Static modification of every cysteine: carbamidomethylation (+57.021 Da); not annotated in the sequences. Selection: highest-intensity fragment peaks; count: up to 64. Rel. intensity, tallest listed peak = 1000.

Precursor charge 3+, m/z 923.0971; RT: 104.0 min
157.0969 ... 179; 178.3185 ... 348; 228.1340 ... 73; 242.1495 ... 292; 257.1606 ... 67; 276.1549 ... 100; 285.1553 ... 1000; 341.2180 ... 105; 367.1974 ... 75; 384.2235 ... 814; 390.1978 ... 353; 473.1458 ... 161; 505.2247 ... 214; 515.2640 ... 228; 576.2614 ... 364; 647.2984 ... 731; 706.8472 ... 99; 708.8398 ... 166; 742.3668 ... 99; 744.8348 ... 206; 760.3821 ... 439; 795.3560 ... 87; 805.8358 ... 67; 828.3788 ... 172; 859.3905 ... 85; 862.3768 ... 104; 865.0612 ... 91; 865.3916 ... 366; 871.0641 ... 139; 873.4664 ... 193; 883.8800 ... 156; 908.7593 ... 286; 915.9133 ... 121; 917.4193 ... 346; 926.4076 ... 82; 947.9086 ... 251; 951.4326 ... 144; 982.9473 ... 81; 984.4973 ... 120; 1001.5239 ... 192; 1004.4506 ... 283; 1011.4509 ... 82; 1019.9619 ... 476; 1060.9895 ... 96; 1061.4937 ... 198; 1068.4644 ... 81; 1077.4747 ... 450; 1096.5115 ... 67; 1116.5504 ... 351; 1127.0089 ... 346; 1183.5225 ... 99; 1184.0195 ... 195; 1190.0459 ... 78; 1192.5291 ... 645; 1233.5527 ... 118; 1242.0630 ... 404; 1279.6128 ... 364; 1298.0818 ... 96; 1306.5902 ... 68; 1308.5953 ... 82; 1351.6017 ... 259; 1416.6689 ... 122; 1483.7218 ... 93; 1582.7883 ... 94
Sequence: (carb)-IQVMVDHANNGEHYDQLIAADNEK, weak, 50%
Neutral mass: 2766.269 Da
Fragment assignments:
157.10: b1
228.13: QV internal
242.15: QL internal
257.16: a2
276.15: y2
285.16: b2
367.20: b3-NH3
384.22: b3
390.20: y3
505.22: y4
515.26: b4
576.26: y5
647.30: y6
708.84: y12++
742.37: y7-H2O
744.83: b13++
760.38: y7
795.36: y21+++
828.38: y22+++
871.06: y23+++
873.47: y8
883.88: b15++
915.91: y16++
917.42: precursor-NH3+++
947.91: b16++
951.43: y17++
984.50: y9-NH3
1001.52: y9
1004.45: b17++
1011.45: y18-NH3++
1019.96: y18++
1060.99: b18++
1061.49: b18++ isotope
1068.46: y19-H2O++
1077.47: y19++
1096.51: b19++
1116.55: y10
1127.01: y20++
1183.52: y21-H2O++
1184.02: y21-NH3++
1192.53: y21++
1233.55: y22-NH3++
1242.06: y22++
1279.61: y11
1351.60: b12
1416.67: y12

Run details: Sample details: organism: Homo sapiens; method: Orbitrap Fusion Lumos, trypsin digest, EThcD. Proteins were digested with trypsin. The method of fragmentation was HCD.